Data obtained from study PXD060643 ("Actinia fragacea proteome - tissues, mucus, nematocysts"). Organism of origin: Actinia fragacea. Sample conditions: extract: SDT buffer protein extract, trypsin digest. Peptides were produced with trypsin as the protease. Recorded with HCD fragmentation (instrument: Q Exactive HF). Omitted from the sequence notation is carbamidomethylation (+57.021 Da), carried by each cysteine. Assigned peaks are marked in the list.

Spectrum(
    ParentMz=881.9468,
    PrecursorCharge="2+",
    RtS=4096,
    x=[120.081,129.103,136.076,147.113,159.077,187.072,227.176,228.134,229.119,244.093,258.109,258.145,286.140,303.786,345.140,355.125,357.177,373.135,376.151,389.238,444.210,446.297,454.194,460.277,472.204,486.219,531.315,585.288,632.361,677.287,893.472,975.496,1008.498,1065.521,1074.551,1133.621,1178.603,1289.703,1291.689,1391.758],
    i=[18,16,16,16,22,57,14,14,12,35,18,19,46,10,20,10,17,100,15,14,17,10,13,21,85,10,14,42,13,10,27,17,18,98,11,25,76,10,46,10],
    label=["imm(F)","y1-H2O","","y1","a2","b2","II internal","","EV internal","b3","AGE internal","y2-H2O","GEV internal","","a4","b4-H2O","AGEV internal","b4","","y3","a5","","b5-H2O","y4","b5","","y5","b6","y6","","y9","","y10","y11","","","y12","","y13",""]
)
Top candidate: DAGEVIIGDGGFTAALEK
Certainty: 99%
Modified residues: none
Chemical formula: C77H123N19O28
Theoretical neutral mass: 1761.8785 Da
Explained intensity: 85%
Bonds covered: 13 of 17
Stretches of unproven order: D1-A2, G10-F12, L16-E17